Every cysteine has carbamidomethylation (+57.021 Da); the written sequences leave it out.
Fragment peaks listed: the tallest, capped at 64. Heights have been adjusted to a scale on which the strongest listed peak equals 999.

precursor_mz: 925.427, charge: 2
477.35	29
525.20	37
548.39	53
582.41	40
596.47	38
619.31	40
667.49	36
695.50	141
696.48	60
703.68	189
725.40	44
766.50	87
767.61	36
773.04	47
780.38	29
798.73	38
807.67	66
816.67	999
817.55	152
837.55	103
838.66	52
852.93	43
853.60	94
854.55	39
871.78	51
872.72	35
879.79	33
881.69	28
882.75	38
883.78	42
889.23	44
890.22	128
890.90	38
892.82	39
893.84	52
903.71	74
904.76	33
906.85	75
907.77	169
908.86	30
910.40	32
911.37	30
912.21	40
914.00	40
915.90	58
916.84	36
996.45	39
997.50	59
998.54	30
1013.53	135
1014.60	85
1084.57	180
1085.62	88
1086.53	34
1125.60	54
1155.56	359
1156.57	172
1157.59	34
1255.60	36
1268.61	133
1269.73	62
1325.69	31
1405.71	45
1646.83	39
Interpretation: AFPEHLAACGAEASAYGK (confidence 99%)
Modified residues: only the fixed ones | Molecular formula: C81H120N22O26S | Matched intensity: 68% | Backbone bonds with an ion: 12 of 17 | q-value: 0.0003 | Organism: Mus musculus | Observed mass: 1848.839 Da
Annotation: b5+ = 582.41; y6+ = 596.47; a6+ = 667.49; b6+ = 695.50; b6+ 13C = 696.48; y14++ = 703.68; y7+ = 725.40; b7+ = 766.50; b7+ 13C = 767.61; y16++ = 816.67; b8+ = 837.55; b8+ 13C = 838.66; y9+ = 853.60; y9+ 13C = 854.55; y17++ = 890.22; y10-NH3+ = 996.45; b9+ = 997.50; b9+ 13C = 998.54; y10+ = 1013.53; y10+ 13C = 1014.60; y11+ = 1084.57; y11+ 13C = 1085.62; b11+ = 1125.60; y12+ = 1155.56; y12+ 13C = 1156.57; y13+ = 1268.61; y13+ 13C = 1269.73; b13+ = 1325.69; y14+ = 1405.71; b16+ = 1646.83

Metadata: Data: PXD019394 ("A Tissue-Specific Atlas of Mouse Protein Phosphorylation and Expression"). Origin (species): Mus musculus. The sample: run type: fraction series; material: brain; extract: whole proteome, in-gel tryptic digest; fraction: 12. Enzyme used for proteolysis: trypsin. Acquisition: CID on LTQ Orbitrap. Fragment tolerance: 0.5 m/z.